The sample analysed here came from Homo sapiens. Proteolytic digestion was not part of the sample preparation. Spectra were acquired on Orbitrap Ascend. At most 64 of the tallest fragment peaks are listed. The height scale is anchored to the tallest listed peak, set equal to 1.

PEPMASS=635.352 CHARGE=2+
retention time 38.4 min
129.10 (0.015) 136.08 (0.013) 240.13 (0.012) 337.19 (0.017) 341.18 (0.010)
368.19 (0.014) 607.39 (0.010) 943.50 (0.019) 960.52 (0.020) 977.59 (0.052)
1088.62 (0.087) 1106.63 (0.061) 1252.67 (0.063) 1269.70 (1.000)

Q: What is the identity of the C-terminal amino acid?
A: Y, that is, tyrosine.

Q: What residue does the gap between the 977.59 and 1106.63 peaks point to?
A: The observed gap, 129.04, agrees with the residue mass of glutamate (E), 129.04.

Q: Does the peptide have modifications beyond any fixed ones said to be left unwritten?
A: No reportable modification.

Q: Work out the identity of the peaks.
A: 977.59 [y7], 1106.63 [y8 +E], 960.52 [b7], 1088.62 [b8 +K], 943.50 [b7-17], 1269.70 [precursor], 136.08 [Y immonium]

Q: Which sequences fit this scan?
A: YERRLIEKY (prob. 0.99)